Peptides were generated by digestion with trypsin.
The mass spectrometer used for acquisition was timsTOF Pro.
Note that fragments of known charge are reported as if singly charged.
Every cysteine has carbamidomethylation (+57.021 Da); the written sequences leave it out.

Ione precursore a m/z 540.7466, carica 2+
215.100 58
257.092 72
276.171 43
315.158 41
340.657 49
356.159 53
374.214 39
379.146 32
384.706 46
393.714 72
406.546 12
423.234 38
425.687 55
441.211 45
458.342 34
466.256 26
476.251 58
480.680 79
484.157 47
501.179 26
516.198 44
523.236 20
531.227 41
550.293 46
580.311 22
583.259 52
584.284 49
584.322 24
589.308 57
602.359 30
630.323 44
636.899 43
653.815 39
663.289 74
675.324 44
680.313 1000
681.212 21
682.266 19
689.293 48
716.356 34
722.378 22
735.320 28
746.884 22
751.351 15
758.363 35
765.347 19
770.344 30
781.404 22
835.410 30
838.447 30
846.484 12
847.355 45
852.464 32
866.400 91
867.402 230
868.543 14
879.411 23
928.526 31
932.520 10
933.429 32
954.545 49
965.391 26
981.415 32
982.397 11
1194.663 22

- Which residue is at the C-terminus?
  R, that is, arginine.

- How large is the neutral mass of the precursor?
  1079.479 Da, calculated as (m/z − 1.00728) × 2.

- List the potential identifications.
  VDWPCFTR (99%)

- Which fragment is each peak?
  215.100: b2
276.171: y2
340.657: y5^2
423.234: y3
583.259: y4
663.289: y5-17
680.313: y5
866.400: y6
981.415: y7

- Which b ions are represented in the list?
  b2.

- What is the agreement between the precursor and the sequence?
  The error is -6.7 ppm, given a calculated m/z of 540.7502.

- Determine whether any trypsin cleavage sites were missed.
  There are none.

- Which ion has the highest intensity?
  m/z: 680.313 | Ion: y5 | Description: the last 5 residues (PCFTR), charge 1+